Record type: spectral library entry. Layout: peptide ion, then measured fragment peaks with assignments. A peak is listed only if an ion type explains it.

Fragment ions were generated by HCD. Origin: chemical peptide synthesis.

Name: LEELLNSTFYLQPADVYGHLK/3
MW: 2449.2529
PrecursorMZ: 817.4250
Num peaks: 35
120.0805 8 immonium F
129.1022 6 y1-H2O+
136.0755 12 immonium Y
215.1388 20 a2+
242.1490 7 internal-LQ
243.1353 30 b2+
372.1767 27 b3+
454.2750 7 y4+
485.2608 20 b4+
500.2659 38 y9++
564.2933 7 y10++
598.3433 11 b5+
620.8416 6 y11++
702.3727 7 y12++
712.3754 6 b6+
814.4089 8 y7-NH3+
826.4258 11 y14++
831.4352 7 y7+
869.9437 16 y15++
926.9596 44 y16++
974.9919 6 y17-NH3++
983.5065 32 y17++
999.5250 100 y9+
1030.4939 7 b9-NH3+
1040.0498 18 y18++
1047.5336 6 b9+
1104.5800 45 y19++
1110.5715 6 y10-NH3+
1127.5784 9 y10+
1160.5946 6 y20-NH3++
1169.1014 7 y20++
1192.5908 6 b10-H2O+
1193.5809 7 b10-NH3+
1210.5920 13 b10+
1240.6830 10 y11+
Assignment confidence: 99%

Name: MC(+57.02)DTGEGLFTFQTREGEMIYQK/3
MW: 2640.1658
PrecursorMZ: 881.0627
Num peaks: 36
104.0527 11 immonium M
129.1021 6 y1-H2O+
133.0426 4 immonium C(cam)
136.0753 4 immonium Y
147.1125 6 y1+
264.0831 12 a2+
275.1709 5 y2+
276.0643 10 internal-C(+57.02)D
292.0778 41 b2+
377.1118 5 internal-C(+57.02)DT
407.1056 16 b3+
438.2338 11 y3+
508.1531 12 b4+
565.1717 4 b5+
691.8421 5 y11++
694.2115 5 b6+
765.3733 6 y12++
815.8986 14 y13++
816.4048 18 y13++ 13C
837.3782 15 y21+++
868.4183 4 y7+
875.0554 15 p-H2O+++
889.4315 35 y14++
945.9789 8 y15++
974.4854 63 y16++
979.4606 4 y8-H2O+
1039.0054 20 y17++
1067.5156 53 y18++
1109.0283 7 y19-H2O++
1118.0400 48 y19++
1153.5708 4 y9+
1166.5511 8 y20-H2O++
1167.0504 18 y20-NH3++
1175.5541 100 y20++
1247.0637 6 y21-NH3++
1255.5640 22 y21++
Assignment confidence: 99%